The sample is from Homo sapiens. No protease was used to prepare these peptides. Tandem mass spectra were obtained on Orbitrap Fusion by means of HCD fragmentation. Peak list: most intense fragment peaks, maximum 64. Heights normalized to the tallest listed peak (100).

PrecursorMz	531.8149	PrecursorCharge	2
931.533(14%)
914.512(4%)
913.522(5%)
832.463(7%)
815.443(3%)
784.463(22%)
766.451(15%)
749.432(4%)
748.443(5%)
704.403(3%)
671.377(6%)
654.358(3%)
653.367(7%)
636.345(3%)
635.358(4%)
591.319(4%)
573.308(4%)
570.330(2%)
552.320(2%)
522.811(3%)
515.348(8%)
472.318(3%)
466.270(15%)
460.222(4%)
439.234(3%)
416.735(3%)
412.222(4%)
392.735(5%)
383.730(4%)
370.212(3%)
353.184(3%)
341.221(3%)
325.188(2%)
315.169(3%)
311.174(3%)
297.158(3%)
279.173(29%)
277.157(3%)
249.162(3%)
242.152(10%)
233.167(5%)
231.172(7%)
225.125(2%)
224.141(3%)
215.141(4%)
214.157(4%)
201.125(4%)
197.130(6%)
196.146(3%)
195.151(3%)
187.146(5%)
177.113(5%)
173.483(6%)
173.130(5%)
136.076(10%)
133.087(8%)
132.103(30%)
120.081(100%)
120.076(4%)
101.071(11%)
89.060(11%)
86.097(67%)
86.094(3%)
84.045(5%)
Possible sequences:
  QLQSLTLFL [confident, 99%]
Matched intensity: 69%; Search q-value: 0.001; Source protein: Sperm-associated antigen 5 (SPAG5, Q96R06); Protein positions: 880-888; Protein's organism: Homo sapiens; Observed mass: 1061.615 Da; Order taken from the database: Q1-L2, S4-L5
Peak annotations: 132.103 -> y1 | 279.173 -> y2 | 242.152 -> b2 | 370.212 -> b3 | 570.330 -> b5 | 671.377 -> b6 | 784.463 -> b7 | 931.533 -> b8 | 224.141 -> b2-H2O | 225.125 -> b2-NH3 | 353.184 -> b3-NH3 | 439.234 -> b4-H2O | 552.320 -> b5-H2O | 653.367 -> b6-H2O | 766.451 -> b7-H2O | 913.522 -> b8-H2O | 914.512 -> b8-NH3 | 101.071 -> a1 | 214.157 -> a2 | 522.811 -> precursor-H2O 2+ | 173.130 -> internal-SL-CO | 187.146 -> internal-LT-CO | 197.130 -> internal-LT-H2O | 201.125 -> internal-SL | 215.141 -> internal-LT | 84.045 -> imm Q-NH3 | 86.097 -> imm L/I | 120.081 -> imm F
Likely interfering peptide: YLNSILQVL, 2+, precursor 531.81. Ions: 231.172 -> y2 | 277.157 -> b2 | 472.318 -> y4 | 591.319 -> b5 | 704.403 -> b6 | 832.463 -> b7